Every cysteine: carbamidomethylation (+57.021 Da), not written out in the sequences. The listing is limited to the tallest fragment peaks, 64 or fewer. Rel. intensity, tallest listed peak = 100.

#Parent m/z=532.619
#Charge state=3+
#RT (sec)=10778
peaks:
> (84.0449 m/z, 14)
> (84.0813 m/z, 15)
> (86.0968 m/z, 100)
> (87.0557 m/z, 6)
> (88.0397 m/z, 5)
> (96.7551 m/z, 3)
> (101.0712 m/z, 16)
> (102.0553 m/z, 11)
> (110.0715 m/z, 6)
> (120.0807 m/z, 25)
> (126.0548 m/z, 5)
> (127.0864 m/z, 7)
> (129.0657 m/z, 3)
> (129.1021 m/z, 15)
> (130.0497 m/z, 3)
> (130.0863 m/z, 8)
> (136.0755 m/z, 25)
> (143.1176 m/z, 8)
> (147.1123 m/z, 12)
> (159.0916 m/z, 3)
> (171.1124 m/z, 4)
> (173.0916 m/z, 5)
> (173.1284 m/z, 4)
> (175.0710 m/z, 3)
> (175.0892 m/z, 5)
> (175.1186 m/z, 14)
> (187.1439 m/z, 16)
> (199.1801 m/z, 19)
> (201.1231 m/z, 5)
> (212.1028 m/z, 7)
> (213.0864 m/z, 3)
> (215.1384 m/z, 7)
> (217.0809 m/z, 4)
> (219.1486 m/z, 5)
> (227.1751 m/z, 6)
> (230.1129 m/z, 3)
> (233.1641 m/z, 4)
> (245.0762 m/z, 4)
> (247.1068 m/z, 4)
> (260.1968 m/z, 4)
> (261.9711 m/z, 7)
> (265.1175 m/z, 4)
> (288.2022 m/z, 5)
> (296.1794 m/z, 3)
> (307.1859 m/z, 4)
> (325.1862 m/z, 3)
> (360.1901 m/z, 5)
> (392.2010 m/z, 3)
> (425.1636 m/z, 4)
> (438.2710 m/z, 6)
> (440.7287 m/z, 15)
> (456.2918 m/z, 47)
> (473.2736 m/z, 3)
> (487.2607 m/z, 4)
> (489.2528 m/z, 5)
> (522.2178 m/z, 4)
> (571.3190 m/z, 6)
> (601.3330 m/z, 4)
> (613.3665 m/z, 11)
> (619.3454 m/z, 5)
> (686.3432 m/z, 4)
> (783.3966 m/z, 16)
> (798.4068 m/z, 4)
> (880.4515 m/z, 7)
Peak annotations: Imm-Q-NH3 at 84.0449; Imm-L/I at 86.0968; Imm-D at 88.0397; Imm-Q at 101.0712; Imm-Y at 136.0755; y1 at 175.1186; a2 at 199.1801; int. QT-H2O at 212.1028; int. PD at 213.0864; b2 at 227.1751; int. QT at 230.1129; int. TY-H2O at 247.1068; int. TY at 265.1175; y2 at 288.2022; y7++ at 392.2010; int. PPDD at 425.1636; b4-H2O at 438.2710; y8++ at 440.7287; y4 at 456.2918; y9++ at 489.2528; int. PPPDD at 522.2178; y5 at 571.3190; b5-H2O at 601.3330; b5 at 619.3454; y6 at 686.3432; y7 at 783.3966; y8 at 880.4515
Peptide: LLQTYPPPDDPAIR
Confidence in the match: very high
Modified residues: none; Molecular formula: C73H114N18O22; Calculated monoisotopic mass: 1594.8355 Da; Matched intensity: 59%; Bond coverage: 9 of 13; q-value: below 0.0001; Source protein: AP-2 complex subunit alpha (TRIADDRAFT_19420, B3RL03); Residues: 263-276

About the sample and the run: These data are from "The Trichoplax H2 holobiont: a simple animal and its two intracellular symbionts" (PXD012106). organism=Trichoplax sp. H2. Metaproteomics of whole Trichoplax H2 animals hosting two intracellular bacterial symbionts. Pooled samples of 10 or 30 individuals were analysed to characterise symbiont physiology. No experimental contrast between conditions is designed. Sample details: material: whole animals. Enzyme used for proteolysis: trypsin. MS2 spectra: HCD, acquired on Q Exactive.